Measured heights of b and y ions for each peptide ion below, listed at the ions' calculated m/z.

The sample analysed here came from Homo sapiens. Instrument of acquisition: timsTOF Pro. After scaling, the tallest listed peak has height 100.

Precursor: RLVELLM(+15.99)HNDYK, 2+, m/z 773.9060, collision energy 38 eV
310.176 100 y2
369.261 78 b3
425.203 66 y3
498.303 14 b4
539.246 55 y4
611.388 78 b5
724.472 63 b6
823.340 74 y6
871.507 40 b7
1008.566 44 b8

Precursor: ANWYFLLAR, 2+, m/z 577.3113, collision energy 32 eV
246.156 12 y2
359.240 21 y3
372.167 8 b3
472.324 39 y4
535.230 6 b4
619.393 100 y5
782.456 35 y6
968.535 20 y7
979.504 6 b8
1082.578 10 y8

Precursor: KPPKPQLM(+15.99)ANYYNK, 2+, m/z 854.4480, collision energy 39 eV
261.156 85 y2
323.208 61 b3
424.219 100 y3
451.303 27 b4
548.355 51 b5
587.282 83 y4
701.325 58 y5
789.498 66 b7
919.398 41 y7
1007.571 39 b9
1032.482 11 y8
1257.593 21 y10
1284.677 55 b11
1482.741 51 y12
1561.783 19 b13

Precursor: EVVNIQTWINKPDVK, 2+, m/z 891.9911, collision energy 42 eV
229.118 29 b2
246.181 30 y2
328.187 22 b3
361.208 23 y3
442.230 32 b4
458.261 100 y4
555.314 47 b5
586.356 17 y5
683.372 18 b6
700.399 55 y6
784.420 14 b7
813.483 10 y7
999.562 23 y8
1083.583 18 b9
1100.610 30 y9
1197.626 3 b10
1228.668 25 y10
1325.721 20 b11
1341.753 17 y11
1455.795 10 y12
1537.801 13 b13

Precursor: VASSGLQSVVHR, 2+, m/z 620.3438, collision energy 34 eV
258.145 47 b3
312.178 42 y2
402.198 95 b5
411.246 45 y3
510.315 49 y4
597.347 100 y5
725.405 20 y6
838.489 34 y7
895.511 97 y8
982.543 69 y9
1069.575 26 y10
1140.612 13 y11

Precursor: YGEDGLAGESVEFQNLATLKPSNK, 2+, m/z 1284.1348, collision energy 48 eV
445.241 63 y4
465.162 71 b4
522.183 49 b5
573.336 35 y5
635.267 72 b6
686.420 82 y6
706.304 100 b7
892.368 71 b9
971.588 53 y9
1207.511 18 b12
1354.580 15 b13
1360.758 16 y12